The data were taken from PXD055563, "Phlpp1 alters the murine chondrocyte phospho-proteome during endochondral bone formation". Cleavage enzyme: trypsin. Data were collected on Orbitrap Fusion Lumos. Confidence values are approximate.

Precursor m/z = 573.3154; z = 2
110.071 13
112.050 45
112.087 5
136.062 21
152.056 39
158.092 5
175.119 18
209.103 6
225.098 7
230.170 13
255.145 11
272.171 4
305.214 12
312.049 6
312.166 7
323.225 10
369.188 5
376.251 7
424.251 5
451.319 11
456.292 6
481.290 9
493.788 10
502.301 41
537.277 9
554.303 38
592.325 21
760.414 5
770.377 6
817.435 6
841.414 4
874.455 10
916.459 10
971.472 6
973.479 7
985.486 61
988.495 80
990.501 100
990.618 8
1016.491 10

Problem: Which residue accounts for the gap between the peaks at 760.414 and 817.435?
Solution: The gap is 57.021, which matches glycine (G), residue mass 57.021.

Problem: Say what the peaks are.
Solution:
175.119 y1 +R
272.171 y2 +P
554.303 y6
770.377 y8 +SE
376.251 b1 +[+304.2071]-A
592.325 b3 +SE
760.414 b5 +PA
817.435 b6 +G
874.455 b7 +G
158.092 y1-NH3
255.145 y2-NH3
312.166 y3-NH3
369.188 y4-NH3
537.277 y6-NH3
112.087 R-NH3 immonium
305.214 intact tag

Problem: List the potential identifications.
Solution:
1. [+304.2071]-ASEPAGGPR (firm, 99%)